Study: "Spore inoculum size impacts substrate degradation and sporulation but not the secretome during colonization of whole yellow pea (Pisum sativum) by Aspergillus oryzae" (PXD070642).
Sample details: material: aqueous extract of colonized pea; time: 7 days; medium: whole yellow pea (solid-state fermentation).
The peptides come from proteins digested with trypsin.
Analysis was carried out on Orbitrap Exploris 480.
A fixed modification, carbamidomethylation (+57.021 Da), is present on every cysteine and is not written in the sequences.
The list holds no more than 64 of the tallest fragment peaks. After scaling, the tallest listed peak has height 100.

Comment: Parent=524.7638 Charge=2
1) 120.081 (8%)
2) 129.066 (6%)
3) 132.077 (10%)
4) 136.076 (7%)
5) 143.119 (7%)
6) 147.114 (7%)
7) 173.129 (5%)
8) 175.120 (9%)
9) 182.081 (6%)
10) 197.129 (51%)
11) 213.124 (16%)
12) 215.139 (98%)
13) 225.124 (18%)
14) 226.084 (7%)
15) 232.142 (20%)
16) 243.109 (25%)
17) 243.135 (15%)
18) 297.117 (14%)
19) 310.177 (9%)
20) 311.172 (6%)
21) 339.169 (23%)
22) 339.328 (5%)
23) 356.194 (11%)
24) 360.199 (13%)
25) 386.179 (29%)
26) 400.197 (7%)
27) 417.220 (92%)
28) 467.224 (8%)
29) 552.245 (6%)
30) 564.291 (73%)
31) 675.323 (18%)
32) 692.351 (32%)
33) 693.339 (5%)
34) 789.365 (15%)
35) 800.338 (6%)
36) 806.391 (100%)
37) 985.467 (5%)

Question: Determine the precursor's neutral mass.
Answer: 1047.513 Da. Working: subtract the proton mass 1.00728 from the m/z, then multiply by 2.

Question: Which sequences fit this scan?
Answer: EINQFGQGR (0.99)

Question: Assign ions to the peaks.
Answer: 120.081 = Imm-F, 175.120 = y1, 215.139 = a2, 225.124 = b2-18, 232.142 = y2, 243.109 = internal NQ, 243.135 = b2, 339.169 = b3-18, 356.194 = internal INQ, 360.199 = y3, 400.197 = y4-17, 417.220 = y4, 467.224 = b4-18, 564.291 = y5, 675.323 = y6-17, 692.351 = y6, 789.365 = y7-17, 806.391 = y7

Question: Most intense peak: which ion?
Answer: m/z 806.391 is labelled y7, which refers to the last 7 residues (NQFGQGR), charge 1+.

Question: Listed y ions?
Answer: y1, y2, y3, y4, y5, y6 and y7.

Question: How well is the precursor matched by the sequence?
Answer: The theoretical m/z is 524.7622, which gives an error of +3.1 ppm.

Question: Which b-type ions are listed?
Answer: b2.